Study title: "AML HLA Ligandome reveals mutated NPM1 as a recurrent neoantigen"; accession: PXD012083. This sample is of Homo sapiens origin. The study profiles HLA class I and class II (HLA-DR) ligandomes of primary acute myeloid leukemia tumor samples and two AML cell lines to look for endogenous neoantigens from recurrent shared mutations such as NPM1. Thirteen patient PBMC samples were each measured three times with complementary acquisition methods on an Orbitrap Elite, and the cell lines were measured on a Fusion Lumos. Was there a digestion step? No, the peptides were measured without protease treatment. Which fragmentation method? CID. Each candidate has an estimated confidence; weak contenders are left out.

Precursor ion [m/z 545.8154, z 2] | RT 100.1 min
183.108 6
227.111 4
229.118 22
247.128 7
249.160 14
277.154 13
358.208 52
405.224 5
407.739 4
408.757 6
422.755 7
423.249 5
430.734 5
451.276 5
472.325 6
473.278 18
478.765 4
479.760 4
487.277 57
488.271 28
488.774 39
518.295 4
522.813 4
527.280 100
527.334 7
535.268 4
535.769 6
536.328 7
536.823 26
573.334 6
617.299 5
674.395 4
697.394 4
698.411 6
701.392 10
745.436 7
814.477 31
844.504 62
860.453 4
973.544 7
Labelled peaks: 247.128 = y2+ +EV; 573.334 = y5+ +RAV; 701.392 = y6+ +Q; 814.477 = y7+ +L; 407.739 = y7++; 277.154 = b2+ +YL; 518.295 = b4+ +LQ; 674.395 = b5+ +R; 745.436 = b6+ +A; 844.504 = b7+ +V; 422.755 = b7++; 973.544 = b8+ +E; 487.277 = b8++; 229.118 = y2-H2O+; 478.765 = b8-NH3++; 249.160 = a2+
Interpretation: YLLQRAVEV [confident]
Mods: none; Formula: C50H83N13O14; Monoisotopic mass: 1089.6182 Da; Mass error: -1.8 ppm; Intensity explained: 42%; Backbone bonds with an ion: 7 of 8; Protein's organism: Homo sapiens